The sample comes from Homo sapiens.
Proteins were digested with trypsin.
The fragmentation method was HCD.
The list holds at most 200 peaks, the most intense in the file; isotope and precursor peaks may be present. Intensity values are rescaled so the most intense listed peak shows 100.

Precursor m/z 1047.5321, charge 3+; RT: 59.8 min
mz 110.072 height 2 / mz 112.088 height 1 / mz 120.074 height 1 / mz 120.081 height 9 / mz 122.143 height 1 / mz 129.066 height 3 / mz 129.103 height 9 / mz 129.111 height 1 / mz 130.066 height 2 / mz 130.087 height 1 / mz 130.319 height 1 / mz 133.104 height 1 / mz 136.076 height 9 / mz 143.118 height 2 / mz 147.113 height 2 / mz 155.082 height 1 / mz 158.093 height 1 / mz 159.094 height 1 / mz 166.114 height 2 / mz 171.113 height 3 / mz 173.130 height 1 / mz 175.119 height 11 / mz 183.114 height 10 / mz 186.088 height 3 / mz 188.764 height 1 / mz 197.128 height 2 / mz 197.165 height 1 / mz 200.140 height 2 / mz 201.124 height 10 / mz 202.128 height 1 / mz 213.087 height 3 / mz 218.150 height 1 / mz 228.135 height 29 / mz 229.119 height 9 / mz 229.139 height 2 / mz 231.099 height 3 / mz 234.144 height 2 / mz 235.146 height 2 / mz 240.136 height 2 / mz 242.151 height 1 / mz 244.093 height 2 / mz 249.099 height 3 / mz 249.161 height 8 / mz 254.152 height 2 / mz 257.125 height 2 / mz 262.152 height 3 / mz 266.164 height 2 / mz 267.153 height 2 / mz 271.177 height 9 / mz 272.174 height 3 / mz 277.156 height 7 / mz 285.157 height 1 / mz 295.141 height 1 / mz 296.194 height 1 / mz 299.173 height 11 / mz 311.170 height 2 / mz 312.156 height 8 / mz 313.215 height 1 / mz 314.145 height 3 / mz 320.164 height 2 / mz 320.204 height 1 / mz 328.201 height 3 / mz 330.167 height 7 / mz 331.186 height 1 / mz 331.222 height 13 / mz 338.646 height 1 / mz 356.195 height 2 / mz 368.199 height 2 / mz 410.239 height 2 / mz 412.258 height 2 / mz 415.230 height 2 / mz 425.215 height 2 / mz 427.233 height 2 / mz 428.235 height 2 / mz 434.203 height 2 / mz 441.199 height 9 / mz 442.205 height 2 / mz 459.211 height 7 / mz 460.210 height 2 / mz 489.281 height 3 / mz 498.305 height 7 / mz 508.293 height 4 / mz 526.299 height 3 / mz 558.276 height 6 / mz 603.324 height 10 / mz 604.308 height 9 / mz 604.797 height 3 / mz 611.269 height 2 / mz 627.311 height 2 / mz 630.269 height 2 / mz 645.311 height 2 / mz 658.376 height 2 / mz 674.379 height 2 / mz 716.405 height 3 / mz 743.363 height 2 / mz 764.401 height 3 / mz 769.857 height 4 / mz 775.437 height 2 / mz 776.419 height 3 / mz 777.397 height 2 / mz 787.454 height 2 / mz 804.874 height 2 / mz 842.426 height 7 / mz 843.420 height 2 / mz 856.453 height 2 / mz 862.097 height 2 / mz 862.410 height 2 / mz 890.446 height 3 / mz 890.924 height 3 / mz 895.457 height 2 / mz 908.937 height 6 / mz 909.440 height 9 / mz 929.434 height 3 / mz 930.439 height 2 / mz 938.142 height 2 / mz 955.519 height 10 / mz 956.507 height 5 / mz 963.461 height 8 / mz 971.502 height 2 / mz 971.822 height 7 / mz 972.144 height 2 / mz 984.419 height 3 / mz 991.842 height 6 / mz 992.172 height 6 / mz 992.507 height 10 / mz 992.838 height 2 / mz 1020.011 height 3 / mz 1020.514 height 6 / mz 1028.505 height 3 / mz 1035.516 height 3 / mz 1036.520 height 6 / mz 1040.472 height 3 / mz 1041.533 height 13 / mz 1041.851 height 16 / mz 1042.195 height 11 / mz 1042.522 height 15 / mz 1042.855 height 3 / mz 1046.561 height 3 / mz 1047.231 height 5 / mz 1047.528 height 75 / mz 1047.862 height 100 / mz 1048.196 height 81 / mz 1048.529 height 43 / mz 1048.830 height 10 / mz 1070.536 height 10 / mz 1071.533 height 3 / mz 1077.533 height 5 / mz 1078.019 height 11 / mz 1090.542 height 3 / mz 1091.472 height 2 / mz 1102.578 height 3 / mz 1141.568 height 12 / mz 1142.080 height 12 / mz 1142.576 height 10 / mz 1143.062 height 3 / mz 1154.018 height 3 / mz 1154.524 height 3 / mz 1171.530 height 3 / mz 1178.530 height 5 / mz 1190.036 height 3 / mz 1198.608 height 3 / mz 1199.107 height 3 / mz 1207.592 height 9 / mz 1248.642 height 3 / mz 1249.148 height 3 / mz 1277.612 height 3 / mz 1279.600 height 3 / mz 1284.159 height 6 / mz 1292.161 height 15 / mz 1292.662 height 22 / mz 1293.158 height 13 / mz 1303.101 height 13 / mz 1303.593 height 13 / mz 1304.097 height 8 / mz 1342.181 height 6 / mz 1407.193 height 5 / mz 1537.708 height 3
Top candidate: DLTEVSTLKDLFGLASNEHDLSMAKYSR
Probability: 99%
Calculated monoisotopic mass: 3139.5496 Da
Error: +7.9 ppm
Bonds covered: 19 of 27
Species: Homo sapiens
Neutral mass: 3139.574 Da
Residues the ladder does not order: D1-L2, T7-L8, F12-L14, S16-E18, S22-A24
What each peak is: 1047.862 [p+++ 13C] | 1048.196 [p+++ 13C2] | 1047.528 [p+++] | 1048.529 [p+++ 13C3] | 1292.662 [y23++ 13C] | 1041.851 [p-NH3+++] | 1292.161 [y23++] | 1041.533 [p-H2O+++] | 1293.158 [y23++ 13C2] | 1141.568 [y20++] | 175.119 [y1] | 201.124 [a2] | 955.519 [y8] | 1070.536 [y9] | 604.308 [y10++] | 120.081 [imm(F)] | 136.076 [imm(Y)] | 1207.592 [y10] | 441.199 [b4-H2O] | 229.119 [b2] | 312.156 [b3-H2O] | 963.461 [y17++] | 459.211 [b4] | 330.167 [b3] | 842.426 [y7] | 277.156 [y4++] | 1020.514 [y18++ 13C] | 558.276 [b5] | 1077.533 [y19++] | 262.152 [y2] | 171.113 [int GL] | 1020.011 [y18++] | 1198.608 [b11-NH3] | 1537.708 [y13] | 1249.148 [y22++ 13C] | 231.099 [int TE] | 1071.533 [y9 13C] | 1102.578 [b10] | 213.087 [int TE-H2O] | 1248.642 [y22++] | 804.874 [y14++] | 143.118 [int GL-CO] | 425.215 [y3] | 200.140 [int AK] | 110.072 [imm(H)] | 442.205 [b4-H2O 13C] | 645.311 [b6] | 244.093 [int NE] | 627.311 [b6-H2O] | 202.128 [a2 13C] | 242.151 [int GLA] | 158.093 [y1-NH3] | 112.088 [imm(R-NH3)]